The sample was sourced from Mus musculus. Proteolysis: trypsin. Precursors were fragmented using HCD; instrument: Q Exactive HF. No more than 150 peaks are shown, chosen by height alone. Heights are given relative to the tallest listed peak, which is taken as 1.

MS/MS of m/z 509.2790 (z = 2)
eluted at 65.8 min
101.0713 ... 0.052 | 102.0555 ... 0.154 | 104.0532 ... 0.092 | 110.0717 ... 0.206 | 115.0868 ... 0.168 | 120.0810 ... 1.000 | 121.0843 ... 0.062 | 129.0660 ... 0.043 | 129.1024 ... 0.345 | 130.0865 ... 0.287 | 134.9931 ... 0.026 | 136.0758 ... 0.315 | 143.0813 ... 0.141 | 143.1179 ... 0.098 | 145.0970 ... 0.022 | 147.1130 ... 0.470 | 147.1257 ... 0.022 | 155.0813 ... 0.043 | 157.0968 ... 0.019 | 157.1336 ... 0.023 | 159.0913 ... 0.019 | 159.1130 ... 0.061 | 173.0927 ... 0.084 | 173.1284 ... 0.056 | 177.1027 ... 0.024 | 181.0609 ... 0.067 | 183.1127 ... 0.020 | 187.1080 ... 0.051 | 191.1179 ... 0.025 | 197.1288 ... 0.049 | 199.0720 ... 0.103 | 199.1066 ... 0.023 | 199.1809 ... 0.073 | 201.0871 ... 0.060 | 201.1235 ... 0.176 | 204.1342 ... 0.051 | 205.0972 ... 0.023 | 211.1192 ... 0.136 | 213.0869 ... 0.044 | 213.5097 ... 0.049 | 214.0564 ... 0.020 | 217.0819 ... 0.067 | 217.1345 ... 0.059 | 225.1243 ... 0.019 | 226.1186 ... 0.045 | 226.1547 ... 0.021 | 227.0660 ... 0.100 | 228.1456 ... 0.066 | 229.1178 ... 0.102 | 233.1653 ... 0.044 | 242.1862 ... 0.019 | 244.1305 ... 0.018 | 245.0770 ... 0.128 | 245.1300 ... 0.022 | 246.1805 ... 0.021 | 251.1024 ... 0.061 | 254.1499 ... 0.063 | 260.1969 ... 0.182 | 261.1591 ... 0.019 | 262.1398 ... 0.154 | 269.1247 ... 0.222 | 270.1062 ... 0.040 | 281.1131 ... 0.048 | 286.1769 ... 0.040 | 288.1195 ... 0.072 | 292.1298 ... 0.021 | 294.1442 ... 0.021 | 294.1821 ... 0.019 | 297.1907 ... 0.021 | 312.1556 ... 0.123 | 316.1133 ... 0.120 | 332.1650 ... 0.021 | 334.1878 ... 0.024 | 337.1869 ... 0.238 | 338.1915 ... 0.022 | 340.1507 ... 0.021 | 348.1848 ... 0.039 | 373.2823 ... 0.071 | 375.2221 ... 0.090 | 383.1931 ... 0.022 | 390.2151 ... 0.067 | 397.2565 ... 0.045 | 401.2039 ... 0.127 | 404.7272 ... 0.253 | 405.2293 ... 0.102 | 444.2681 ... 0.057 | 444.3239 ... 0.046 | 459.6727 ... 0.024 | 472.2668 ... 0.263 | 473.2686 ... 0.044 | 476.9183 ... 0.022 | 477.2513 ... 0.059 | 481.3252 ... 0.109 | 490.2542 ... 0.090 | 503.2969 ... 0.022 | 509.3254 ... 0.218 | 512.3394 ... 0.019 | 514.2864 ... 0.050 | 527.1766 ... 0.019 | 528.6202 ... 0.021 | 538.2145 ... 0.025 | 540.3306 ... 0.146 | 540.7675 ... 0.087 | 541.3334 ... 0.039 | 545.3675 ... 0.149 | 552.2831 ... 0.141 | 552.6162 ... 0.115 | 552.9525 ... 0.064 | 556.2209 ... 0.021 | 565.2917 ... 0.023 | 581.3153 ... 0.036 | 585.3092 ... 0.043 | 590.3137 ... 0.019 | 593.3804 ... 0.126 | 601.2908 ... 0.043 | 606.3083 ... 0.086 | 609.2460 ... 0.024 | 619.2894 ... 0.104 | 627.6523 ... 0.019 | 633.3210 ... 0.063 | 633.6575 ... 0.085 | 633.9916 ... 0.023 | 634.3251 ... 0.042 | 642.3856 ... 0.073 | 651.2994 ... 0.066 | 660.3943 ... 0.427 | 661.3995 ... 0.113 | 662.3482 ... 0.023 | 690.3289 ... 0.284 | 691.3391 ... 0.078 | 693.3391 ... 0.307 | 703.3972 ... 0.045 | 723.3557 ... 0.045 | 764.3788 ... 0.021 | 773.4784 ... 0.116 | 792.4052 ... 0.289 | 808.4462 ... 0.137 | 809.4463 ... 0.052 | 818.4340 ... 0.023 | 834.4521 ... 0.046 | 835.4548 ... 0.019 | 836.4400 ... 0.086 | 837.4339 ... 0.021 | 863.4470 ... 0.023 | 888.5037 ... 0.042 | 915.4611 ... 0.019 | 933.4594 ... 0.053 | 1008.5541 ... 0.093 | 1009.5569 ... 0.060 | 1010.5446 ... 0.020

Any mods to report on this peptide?
Modifications to report: none.

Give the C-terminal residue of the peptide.
K, lysine.

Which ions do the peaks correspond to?
147.1130 (y1) | 260.1969 (y2) | 373.2823 (y3) | 444.3239 (y4) | 545.3675 (y5) | 660.3943 (y6) | 773.4784 (y7) | 888.5037 (y8) | 245.0770 (b2) | 129.1024 (y1-H2O) | 130.0865 (y1-NH3) | 242.1862 (y2-H2O) | 642.3856 (y6-H2O) | 227.0660 (b2-H2O) | 340.1507 (b3-H2O) | 556.2209 (b5-H2O) | 102.0555 (a1) | 217.0819 (a2) | 286.1769 (int. TAL) | 288.1195 (int. DTA) | 401.2039 (int. IDTA) | 661.3995 (y6 isotope)

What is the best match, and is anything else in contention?
EDIDTALLK [99%]

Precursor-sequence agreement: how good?
The m/z calculates to 509.2768, so the error is +4.4 ppm.

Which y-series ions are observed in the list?
y1, y2, y3, y4, y5, y6, y7 and y8.